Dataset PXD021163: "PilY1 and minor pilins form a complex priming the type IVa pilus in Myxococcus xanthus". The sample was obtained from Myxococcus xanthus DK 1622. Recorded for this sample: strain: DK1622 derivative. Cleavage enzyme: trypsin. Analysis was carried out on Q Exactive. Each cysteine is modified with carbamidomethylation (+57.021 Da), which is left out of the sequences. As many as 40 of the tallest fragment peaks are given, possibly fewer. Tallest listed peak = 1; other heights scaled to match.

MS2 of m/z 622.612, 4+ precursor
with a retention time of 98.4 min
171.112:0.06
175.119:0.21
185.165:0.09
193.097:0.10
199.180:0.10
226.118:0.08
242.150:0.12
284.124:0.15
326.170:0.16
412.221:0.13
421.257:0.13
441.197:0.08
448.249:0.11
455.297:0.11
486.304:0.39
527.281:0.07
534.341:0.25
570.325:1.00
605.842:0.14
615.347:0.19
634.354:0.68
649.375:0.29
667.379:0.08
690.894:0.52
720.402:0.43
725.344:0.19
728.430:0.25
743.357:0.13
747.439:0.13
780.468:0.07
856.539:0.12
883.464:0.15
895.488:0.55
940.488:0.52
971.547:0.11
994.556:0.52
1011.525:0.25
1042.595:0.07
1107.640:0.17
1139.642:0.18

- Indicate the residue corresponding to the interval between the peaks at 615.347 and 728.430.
  The gap is 113.083, which matches leucine or isoleucine (L/I), residue mass 113.084.

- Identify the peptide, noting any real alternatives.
  KNVIDPLDVILGAPADKLEPTLR
How sure: firm, 99%

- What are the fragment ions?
  175.119 y1 | 486.304 y4 | 615.347 y5 | 728.430 y6 | 971.547 y8 | 1042.595 y9 | 1139.642 y10 | 605.842 y11++ | 634.354 y12++ | 690.894 y13++ | 747.439 y14++ | 455.297 b4 | 570.325 b5 | 667.379 b6 | 780.468 b7 | 895.488 b8 | 448.249 b8++ | 994.556 b9 | 1107.640 b10 | 226.118 b2-NH3 | 171.112 LG internal | 284.124 PAD internal | 326.170 IDP internal | 412.221 PADK internal | 441.197 DPLD internal
Likely interfering peptide: IQEGVESLAGYADIFVR/3 at m/z 622.99, with 242.150 b2 | 421.257 y3 | 527.281 b5 | 534.341 y4 | 720.402 y6 | 743.357 b7 | 883.464 y7 | 940.488 y8 | 1011.525 y9